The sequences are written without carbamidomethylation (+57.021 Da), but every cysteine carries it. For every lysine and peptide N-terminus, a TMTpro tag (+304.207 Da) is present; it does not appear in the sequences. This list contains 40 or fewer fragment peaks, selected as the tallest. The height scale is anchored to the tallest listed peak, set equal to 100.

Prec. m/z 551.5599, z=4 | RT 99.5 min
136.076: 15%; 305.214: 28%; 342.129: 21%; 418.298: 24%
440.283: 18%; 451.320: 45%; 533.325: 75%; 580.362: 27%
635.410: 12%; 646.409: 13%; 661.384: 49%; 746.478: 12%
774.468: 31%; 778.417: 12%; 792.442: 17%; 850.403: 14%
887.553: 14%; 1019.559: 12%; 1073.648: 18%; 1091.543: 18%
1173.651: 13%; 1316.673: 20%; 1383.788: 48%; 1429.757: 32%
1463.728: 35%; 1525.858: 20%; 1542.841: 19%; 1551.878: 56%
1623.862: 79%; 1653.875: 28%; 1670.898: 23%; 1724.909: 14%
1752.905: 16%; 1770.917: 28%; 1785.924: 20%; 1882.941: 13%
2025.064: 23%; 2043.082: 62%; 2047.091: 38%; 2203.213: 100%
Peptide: LDQLIYIPLPDEK, carrying a calcium ion in place of two protons (+37.947 Da) at an undetermined site
Certainty: 90%
Also possible: none in contention
Source protein: Transitional endoplasmic reticulum ATPase (Vcp, P46462)
Location: 639-651
Organism: Rattus norvegicus
Observed mass: 2202.210 Da
Fragment assignments: y1 at 451.320, y2 at 580.362, y8 at 1316.673, y9 at 1429.757, y10 at 1542.841, y11 at 1670.898, y12 at 1785.924, b1 at 418.298, b2 at 533.325, b3 at 661.384, b4 at 774.468, b5 at 887.553, b11 at 1623.862, b12 at 1752.905, y11-NH3 at 1653.875, a12 at 1724.909, precursor at 2203.213, Imm-Y at 136.076, cleaved tag at 305.214

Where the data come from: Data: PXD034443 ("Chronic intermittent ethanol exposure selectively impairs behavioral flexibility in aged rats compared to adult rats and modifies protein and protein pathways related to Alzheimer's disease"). The sample was sourced from Rattus norvegicus. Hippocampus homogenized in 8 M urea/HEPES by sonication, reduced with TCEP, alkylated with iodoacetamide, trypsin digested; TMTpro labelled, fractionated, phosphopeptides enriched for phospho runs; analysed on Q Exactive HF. The sample: material: hippocampus; time: aged (70 weeks old at start); tmt mix: ethanol gavage and water gavage rats; fraction: 11. Enzyme: trypsin. Note that the instrument was Q Exactive HF.